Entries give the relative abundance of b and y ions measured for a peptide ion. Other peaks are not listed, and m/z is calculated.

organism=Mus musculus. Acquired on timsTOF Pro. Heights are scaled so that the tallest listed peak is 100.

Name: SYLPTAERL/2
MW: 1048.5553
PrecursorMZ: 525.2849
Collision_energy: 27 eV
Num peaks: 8
364.19 3 b3
417.25 17 y3
488.28 14 y4
562.29 13 b5
589.33 25 y5
686.38 100 y6
799.47 18 y7
962.53 12 y8

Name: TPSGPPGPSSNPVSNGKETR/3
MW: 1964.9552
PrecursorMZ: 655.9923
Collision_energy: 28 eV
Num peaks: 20
343.16 79 b4
396.20 86 y7^2+
440.21 57 b5
494.26 75 y9^2+
537.27 72 b6
590.33 50 y5
594.29 64 b7
704.37 57 y6
715.36 73 y14^2+
763.88 41 y15^2+
778.37 50 b9
791.40 100 y7
812.41 47 y16^2+
840.92 50 y17^2+
845.91 45 b18^2+
865.41 36 b10
884.43 36 y18^2+
979.45 26 b11
987.52 9 y9
1101.56 30 y10

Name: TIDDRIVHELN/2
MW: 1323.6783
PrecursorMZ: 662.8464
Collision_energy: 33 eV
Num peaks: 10
375.19 32 y3
445.19 15 b4
512.25 52 y4
601.29 27 b5
611.31 51 y5
714.38 56 b6
813.45 100 b7
880.50 9 y7
950.51 43 b8
1079.55 45 b9